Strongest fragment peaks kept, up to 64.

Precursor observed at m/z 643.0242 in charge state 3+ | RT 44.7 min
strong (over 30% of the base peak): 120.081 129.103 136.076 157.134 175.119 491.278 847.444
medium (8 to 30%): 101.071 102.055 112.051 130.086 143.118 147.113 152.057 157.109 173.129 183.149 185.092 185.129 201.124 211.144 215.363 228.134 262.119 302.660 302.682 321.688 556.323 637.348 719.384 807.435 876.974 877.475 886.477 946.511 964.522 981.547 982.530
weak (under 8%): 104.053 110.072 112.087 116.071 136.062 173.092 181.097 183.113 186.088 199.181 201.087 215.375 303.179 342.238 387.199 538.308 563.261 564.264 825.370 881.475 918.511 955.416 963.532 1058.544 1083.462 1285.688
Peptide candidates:
  RIGGATYQVPIEVRPDR	good
Modified residues: none | Theoretical neutral mass: 1926.0435 Da | Mass error: +3.7 ppm | Intensity explained: 55% | Backbone bonds with an ion: 7 of 16 | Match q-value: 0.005 | Measured neutral mass: 1926.051 Da
Fragment annotation:
| m/z | ion |
|---|---|
| 101.071 | immonium Q |
| 102.055 | immonium E |
| 112.087 | immonium R-NH3 |
| 136.076 | immonium Y |
| 157.109 | y1-H2O+ |
| 173.092 | int AT |
| 175.119 | y1+ |
| 183.149 | int PI-CO |
| 186.088 | int GGA |
| 211.144 | int PI |
| 228.134 | int QV |
| 321.688 | y5++ |
| 387.199 | y3+ |
| 491.278 | y8++ |
| 538.308 | b6-H2O+ |
| 556.323 | b6+ |
| 637.348 | precursor-NH3+++ |
| 719.384 | b7+ |
| 847.444 | b8+ |
| 876.974 | b16++ |
| 877.475 | b16++ M+1 |
| 918.511 | a9+ |
| 946.511 | b9+ |
| 963.532 | y8-H2O+ |
| 964.522 | y8-NH3+ |
| 981.547 | y8+ |
| 1285.688 | b12+ |

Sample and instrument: Recorded for this sample: organism: mouse gut metagenome; material: faeces. Proteolytic enzyme: trypsin. These are HCD spectra acquired on Q Exactive HF.